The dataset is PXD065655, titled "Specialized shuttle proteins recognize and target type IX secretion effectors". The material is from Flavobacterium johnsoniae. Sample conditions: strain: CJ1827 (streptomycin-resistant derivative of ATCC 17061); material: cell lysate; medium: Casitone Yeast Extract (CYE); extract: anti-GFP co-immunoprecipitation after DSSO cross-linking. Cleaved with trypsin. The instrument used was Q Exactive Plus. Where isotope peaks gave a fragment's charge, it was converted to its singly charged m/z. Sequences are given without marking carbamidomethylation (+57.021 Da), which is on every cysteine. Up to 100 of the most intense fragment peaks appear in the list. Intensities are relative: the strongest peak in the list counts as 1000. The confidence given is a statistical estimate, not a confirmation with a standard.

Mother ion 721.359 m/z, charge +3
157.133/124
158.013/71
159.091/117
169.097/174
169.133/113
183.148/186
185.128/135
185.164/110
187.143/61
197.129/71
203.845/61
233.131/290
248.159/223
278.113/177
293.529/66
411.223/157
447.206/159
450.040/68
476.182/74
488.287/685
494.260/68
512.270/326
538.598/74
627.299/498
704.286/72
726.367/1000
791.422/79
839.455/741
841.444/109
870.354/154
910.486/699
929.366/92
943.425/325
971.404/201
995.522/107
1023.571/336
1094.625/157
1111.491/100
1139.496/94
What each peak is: int(AL-28) (157.13); int(PA) (169.10); int(AL) (185.13); y2 (248.16); b3 (278.11); y3 (411.22); y4-18 (494.26); y4 (512.27); y5 (627.30); y6 (726.37); y7 (839.46); b9 (870.35); y8 (910.49); b10 (971.40); y9 (1023.57); b12 (1139.50)
Leading candidate: GGYSESPLGTPALALVDTYTK, carrying a sodium ion in place of a proton (+21.982 Da) at an undetermined site (90%)
Organism: Flavobacterium johnsoniae; Precursor neutral mass: 2161.055 Da